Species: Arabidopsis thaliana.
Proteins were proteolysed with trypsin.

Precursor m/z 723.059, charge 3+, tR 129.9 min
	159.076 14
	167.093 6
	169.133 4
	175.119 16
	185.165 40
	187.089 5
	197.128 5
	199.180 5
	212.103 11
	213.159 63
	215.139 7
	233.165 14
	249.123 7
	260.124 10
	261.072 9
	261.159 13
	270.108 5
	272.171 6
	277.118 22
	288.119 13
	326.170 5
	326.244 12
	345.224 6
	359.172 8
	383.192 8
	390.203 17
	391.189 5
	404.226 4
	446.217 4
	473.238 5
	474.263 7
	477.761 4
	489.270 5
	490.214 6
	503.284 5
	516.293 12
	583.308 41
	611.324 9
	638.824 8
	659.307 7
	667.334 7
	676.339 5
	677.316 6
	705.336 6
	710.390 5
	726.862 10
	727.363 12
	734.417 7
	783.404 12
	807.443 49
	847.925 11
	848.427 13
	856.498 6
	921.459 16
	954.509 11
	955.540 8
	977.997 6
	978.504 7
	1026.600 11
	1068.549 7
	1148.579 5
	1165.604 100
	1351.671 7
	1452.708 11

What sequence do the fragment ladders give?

Precursor at m/z 723.059 and 3+, hence neutral mass 2166.155 Da.

Stepping through the y ions from the C-terminus, beginning from water plus a proton (19.018):
y1 175.119: +156.101 = R
y3 345.224: +170.105 = possibly A + V, or G + L/I (order not shown)
y4 474.263: +129.039 = E
y5 611.324: +137.061 = H
y6 710.390: +99.066 = V
y7 807.443: +97.053 = P
y8 954.509: +147.066 = F
y9 1068.549: +114.040 = N
y10 1165.604: +97.055 = P
y11 1351.671: +186.067 = E(+57.02)
y12 1452.708: +101.037 = T
Last y -> MH+ (whole peptide): 714.45 = residues not identified by this step

Reading from the N-terminal end, the b series starts at a proton (1.007):
b2 213.159: +212.152 = possibly L/I + V (order not shown)
b3 326.244: +113.085 = L/I

The complement of y 1452.708 lies 389.22 from b 326.244: residues not identified by this step

Result: [gap 212.152]L[gap 389.22]TE[+57.0215]PNFPVHE[gap 170.105]R, incomplete where a mass is shown. L stands for leucine or isoleucine, which have the same mass.

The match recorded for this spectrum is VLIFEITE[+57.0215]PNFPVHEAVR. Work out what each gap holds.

212.152 = VL (calculated 212.152)
389.22 = FEI (calculated 389.195)
170.105 = AV (calculated 170.106)
The peptide's calculated mass is 2166.147 Da.

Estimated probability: 90%
Annotated peaks:
169.133,int. PV-CO
175.119,y1
185.165,a2
197.128,int. PV
212.103,int. PN
213.159,b2
215.139,int. IT
233.165,int. IF-CO
249.123,int. FE-CO
260.124,int. TE[+57.0215]-CO
261.159,int. IF
270.108,int. TE[+57.0215]-H2O
277.118,int. FE
288.119,int. TE[+57.0215]
326.244,b3
345.224,y3
359.172,int. PNF
390.203,int. IFE
404.226,y7^2
474.263,y4
477.761,y8^2
503.284,int. LIFE
583.308,y10^2
611.324,y5
667.334,y11-H2O^2
676.339,y11^2
710.390,y6
726.862,y12^2
727.363,y12^2 iso1
783.404,y13^2
807.443,y7
847.925,y14^2
848.427,y14^2 iso1
921.459,y15^2
954.509,y8
977.997,y16^2
978.504,y16^2 iso1
1068.549,y9
1148.579,y10-NH3
1165.604,y10
1351.671,y11
1452.708,y12